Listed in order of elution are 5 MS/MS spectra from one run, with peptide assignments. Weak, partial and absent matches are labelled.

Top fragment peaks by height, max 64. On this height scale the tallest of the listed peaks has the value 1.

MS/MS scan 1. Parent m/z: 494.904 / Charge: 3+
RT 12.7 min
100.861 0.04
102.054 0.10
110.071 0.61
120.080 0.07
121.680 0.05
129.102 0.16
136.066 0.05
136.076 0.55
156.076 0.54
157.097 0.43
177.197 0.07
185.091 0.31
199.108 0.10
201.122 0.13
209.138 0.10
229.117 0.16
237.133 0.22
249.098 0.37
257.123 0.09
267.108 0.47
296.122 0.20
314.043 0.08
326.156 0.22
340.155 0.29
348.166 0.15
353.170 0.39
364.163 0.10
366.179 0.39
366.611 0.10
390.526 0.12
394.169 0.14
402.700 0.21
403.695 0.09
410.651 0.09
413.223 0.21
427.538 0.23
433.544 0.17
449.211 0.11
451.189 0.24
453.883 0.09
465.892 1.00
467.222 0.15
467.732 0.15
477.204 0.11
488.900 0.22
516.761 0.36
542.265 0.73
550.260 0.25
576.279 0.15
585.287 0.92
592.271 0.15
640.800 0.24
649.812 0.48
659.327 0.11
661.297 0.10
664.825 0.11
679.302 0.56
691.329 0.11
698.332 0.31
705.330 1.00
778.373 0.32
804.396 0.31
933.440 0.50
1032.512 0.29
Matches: {"SPEHVEVYERTH": "99%"}
Peak annotations: 102.054: Imm-E, 110.071: Imm-H, 136.076: Imm-Y, 156.076: y1, 157.097: a2, 185.091: b2, 201.122: VE-CO internal, 209.138: HV-CO internal, 229.117: VE internal, 237.133: HV internal, 249.098: EH-H2O internal, 257.123: y2, 267.108: EH internal, 296.122: b3-H2O, 340.155: b6++, 353.170: y5++, 364.163: PEH internal, 390.526: y9+++, 402.700: y6++, 413.223: y3, 433.544: y10+++, 449.211: YER internal, 451.189: b4, 465.892: y11+++, 467.222: y7++, 488.900: prec-H2O+++, 516.761: y8++, 542.265: y4, 550.260: b5, 576.279: y9-H2O++, 585.287: y9++, 592.271: PEHVE internal, 640.800: y10-H2O++, 649.812: y10++, 661.297: b6-H2O, 679.302: b6, 698.332: y11++, 705.330: y5, 778.373: b7, 804.396: y6, 933.440: y7, 1032.512: y8

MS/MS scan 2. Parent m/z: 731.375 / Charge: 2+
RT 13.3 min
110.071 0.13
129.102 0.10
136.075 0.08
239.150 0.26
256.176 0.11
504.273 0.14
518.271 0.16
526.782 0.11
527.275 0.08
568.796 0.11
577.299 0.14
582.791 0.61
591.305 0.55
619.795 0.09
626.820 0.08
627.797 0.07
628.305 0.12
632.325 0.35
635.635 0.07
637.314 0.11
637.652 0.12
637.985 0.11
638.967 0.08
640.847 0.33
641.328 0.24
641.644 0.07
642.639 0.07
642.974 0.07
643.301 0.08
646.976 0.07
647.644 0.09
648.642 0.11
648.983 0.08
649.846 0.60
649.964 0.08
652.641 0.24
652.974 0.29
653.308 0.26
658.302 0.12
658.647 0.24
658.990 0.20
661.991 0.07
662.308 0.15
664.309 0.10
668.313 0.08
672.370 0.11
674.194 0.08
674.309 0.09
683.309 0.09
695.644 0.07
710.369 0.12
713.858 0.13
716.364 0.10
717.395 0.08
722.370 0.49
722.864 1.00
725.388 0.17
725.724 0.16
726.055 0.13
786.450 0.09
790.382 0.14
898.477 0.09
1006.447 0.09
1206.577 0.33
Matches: {"VRSLSERSHEVY": "99%"}
Peak annotations: 110.071: Imm-H, 136.075: Imm-Y, 239.150: b2-NH3, 256.176: b2, 518.271: b9-NH3++, 526.782: b9++, 582.791: b10-NH3++, 591.305: b10++, 632.325: b11-NH3++, 640.847: b11++, 672.370: b6, 722.370: prec-H2O++, 722.864: prec-NH3++, 790.382: y6, 898.477: b8-NH3, 1006.447: y8, 1206.577: y10

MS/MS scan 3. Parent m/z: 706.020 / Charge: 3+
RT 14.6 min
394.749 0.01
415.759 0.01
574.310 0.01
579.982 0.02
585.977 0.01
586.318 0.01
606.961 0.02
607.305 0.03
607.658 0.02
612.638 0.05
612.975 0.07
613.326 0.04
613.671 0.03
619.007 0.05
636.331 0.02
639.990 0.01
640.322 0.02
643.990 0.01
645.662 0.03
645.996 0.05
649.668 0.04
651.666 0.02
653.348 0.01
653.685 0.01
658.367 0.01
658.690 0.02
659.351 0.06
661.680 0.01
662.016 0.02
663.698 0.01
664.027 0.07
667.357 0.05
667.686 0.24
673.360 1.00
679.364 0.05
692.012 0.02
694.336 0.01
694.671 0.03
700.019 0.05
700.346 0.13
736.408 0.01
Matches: {"VRYRVRSLSERS[Phospho]HEVY": "20%", "VRYRVRSLS[Phospho]ERSHEVY": "10%", "VRYRVRS[Phospho]LSERSHEVY": "10%", "VRYRVRSLSERSHEVY[Phospho]": "5%"}
The site of the modification is ambiguous.
Peak annotations for the leading candidate: 415.759: b6++, 673.360: prec-H3PO4+++, 700.019: prec-H2O+++, 700.346: prec-NH3+++, 736.408: b12-H3PO4++

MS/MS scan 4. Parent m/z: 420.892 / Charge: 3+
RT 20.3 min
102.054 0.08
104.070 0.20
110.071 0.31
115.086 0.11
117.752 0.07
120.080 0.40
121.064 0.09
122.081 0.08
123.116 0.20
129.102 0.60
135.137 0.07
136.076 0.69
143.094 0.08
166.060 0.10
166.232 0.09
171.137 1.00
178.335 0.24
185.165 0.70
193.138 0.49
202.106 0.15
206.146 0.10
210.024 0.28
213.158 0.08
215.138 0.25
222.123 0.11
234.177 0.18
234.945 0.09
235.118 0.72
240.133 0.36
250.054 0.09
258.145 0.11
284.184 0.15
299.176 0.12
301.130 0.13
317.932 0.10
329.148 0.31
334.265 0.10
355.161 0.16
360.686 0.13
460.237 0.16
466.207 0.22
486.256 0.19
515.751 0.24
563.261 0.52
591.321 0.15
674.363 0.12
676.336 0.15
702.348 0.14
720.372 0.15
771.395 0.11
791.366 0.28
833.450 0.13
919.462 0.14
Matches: {"VIEKDLPHYF": "99%"}
Peak annotations: 102.054: Imm-E, 110.071: Imm-H, 120.080: Imm-F, 136.076: Imm-Y, 185.165: a2, 213.158: b2, 329.148: y2, 460.237: y7++, 466.207: y3, 486.256: IEKD internal, 515.751: y8-H2O++, 563.261: y4, 676.336: y5, 791.366: y6, 919.462: y7

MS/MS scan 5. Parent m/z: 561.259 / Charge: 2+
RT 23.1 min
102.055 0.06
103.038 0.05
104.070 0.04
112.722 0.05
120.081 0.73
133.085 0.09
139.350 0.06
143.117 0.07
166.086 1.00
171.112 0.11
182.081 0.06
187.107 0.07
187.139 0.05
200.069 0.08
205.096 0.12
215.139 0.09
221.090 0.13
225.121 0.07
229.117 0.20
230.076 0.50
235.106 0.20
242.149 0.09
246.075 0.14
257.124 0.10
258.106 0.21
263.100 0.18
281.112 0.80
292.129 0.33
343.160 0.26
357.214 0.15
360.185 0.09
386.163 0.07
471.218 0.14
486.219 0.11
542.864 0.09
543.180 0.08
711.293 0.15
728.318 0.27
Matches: {"DNLQQEIDF": "99%"}
Peak annotations: 102.055: Imm-E, 120.081: Imm-F, 166.086: y1, 229.117: ID internal, 230.076: b2, 242.149: LQ internal, 257.124: QQ internal, 258.106: QE internal, 263.100: y2-H2O, 281.112: y2, 343.160: b3, 386.163: QQE internal, 471.218: b4, 486.219: QEID internal, 711.293: b6-NH3, 728.318: b6

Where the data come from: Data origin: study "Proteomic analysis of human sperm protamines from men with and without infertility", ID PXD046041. The sample derives from Homo sapiens. The sample: material: sperm; extract: acid-extracted protamines, gel bands of protamine 1 and 2. Proteins were subjected to digestion with chymotrypsin. Instrument used: Orbitrap Fusion Lumos.